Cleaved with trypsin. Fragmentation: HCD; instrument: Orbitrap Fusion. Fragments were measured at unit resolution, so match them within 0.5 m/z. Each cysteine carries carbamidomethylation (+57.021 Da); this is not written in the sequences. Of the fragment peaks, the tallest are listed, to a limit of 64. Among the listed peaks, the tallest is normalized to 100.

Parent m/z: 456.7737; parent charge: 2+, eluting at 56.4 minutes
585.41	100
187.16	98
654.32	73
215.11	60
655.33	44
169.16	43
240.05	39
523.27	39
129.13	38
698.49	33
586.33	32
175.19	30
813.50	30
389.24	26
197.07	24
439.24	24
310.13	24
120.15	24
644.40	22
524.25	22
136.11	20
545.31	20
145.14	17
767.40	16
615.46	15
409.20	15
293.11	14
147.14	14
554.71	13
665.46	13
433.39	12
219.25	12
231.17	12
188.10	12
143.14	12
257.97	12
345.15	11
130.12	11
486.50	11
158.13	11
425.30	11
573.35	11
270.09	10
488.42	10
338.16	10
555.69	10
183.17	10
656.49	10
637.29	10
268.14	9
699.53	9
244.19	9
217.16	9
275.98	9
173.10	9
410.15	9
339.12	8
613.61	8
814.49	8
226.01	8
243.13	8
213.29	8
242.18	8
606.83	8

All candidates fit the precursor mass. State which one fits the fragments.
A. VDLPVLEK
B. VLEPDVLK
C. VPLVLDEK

A fits best. Match counts for b and y ions: 13 for A, 5 for B and 7 for C.

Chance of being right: 99%
Identified fragments:
y(5)	585.41
a(2)	187.16
b(2)	215.11
y(1)-H2O	129.13
y(6)	698.49
y(5) iso1	586.33
y(7)	813.50
y(3)	389.24
b(2)-H2O	197.07
b(3)-H2O	310.13
y(1)	147.14
b(4)	425.30
y(4)	488.42
y(6) iso1	699.53
y(7) iso1	814.49